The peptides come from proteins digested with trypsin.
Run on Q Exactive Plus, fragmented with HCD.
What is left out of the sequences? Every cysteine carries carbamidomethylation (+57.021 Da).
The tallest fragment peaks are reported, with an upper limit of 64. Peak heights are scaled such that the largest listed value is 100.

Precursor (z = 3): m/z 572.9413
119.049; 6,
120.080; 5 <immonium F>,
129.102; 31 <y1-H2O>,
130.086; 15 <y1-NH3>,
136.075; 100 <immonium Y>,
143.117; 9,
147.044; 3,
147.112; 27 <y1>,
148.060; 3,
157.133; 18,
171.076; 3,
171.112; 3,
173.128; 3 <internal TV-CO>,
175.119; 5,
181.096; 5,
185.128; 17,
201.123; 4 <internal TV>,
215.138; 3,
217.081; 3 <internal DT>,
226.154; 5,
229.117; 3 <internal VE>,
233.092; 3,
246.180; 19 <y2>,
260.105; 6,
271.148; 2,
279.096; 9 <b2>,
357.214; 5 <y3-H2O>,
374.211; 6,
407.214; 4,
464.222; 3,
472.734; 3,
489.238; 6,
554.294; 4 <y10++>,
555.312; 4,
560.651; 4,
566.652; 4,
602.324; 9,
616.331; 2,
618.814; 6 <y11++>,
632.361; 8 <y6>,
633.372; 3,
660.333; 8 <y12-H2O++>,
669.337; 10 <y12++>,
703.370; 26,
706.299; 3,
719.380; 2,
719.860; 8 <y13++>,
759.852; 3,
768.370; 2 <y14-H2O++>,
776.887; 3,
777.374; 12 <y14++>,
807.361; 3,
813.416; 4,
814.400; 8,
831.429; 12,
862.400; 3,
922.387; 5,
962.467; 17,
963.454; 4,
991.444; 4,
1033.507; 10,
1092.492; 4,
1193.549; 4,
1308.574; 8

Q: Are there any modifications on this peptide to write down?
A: Yes, report deamidation on Q5.

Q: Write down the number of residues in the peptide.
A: 15 amino acid residues.

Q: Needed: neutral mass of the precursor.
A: With 1.00728 as the proton mass, (m/z − 1.00728) × 3 = 1715.802 Da.

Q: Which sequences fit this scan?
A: YDTTQ(deam)GRFDGTVEVK, high, 98%

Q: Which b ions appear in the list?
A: b2.